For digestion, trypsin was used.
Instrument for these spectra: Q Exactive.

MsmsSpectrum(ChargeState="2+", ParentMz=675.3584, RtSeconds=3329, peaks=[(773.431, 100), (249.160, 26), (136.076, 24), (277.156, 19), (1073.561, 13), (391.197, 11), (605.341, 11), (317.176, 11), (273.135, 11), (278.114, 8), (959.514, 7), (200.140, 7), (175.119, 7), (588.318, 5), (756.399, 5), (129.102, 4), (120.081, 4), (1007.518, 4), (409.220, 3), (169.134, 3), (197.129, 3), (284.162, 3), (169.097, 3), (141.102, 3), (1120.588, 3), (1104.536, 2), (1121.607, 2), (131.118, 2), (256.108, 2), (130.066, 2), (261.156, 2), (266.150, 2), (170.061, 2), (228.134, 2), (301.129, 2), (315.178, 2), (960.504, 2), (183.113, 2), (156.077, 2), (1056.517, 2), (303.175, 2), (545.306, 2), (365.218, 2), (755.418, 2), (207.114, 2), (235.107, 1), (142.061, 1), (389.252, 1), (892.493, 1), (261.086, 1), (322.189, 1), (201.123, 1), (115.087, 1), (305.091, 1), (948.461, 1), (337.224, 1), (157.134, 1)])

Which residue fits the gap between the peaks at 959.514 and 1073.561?
Difference 114.047, in line with asparagine (N) (residue mass 114.043).

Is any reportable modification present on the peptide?
No, none.

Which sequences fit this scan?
{"IYNWPAPVSFR": "near certain, 99%"}

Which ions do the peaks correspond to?
* 175.12 = y1 +R
* 322.19 = y2 +F
* 409.22 = y3 +S
* 605.34 = y5 +PV
* 303.18 = y5^2
* 773.43 = y7 +PA
* 959.51 = y8 +W
* 1073.56 = y9 +N
* 277.16 = b2 +IY
* 391.20 = b3 +N
* 588.32 = y5-NH3
* 755.42 = y7-H2O
* 756.40 = y7-NH3
* 1056.52 = y9-NH3
* 249.16 = a2
* 141.10 = internal PA-CO
* 169.10 = internal PA
* 169.13 = internal PV-CO
* 197.13 = internal PV
* 207.11 = internal SF-CO
* 235.11 = internal SF
* 266.15 = internal PAP
* 273.14 = internal NW-CO
* 278.11 = internal YN
* 284.16 = internal PVS
* 301.13 = internal NW
* 365.22 = internal PAPV
* 120.08 = imm F
* 136.08 = imm Y

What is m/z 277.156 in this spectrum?
The identity of the m/z 277.156 peak is b2: the first 2 residues (IY), charge 1+.

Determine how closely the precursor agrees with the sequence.
The calculated m/z is 675.3537, so the error is +7.0 ppm.